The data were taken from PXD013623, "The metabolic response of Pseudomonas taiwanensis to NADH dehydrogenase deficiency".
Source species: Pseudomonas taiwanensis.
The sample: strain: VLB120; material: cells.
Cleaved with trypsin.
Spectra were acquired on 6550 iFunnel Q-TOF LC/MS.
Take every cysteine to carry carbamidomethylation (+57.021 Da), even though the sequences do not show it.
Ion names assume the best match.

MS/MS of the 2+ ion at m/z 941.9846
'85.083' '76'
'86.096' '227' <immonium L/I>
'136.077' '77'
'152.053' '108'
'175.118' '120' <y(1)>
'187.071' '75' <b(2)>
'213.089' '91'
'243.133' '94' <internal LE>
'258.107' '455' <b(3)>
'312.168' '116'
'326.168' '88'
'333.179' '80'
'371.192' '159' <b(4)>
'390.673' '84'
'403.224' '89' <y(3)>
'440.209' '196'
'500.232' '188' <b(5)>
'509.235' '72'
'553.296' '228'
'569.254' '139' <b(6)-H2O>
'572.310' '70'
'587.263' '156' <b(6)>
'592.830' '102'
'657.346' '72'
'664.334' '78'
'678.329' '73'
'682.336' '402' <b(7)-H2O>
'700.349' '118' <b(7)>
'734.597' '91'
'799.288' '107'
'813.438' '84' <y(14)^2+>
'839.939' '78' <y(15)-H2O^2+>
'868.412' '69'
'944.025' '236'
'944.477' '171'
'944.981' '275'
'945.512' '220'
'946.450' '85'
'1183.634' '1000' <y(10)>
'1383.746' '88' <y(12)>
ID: DAALESIPLEVQVDIDR [99%]
Formula: C81H135N21O30; Calculated mass: 1881.9684 Da; Precursor error: -7.3 ppm; Backbone bonds with an ion: 8 of 16; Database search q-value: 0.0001; Protein match: Glutathione S-transferase family protein (HU747_15210, A0ABR6V8T0); Protein's organism: Pseudomonas taiwanensis; Measured neutral mass: 1881.955 Da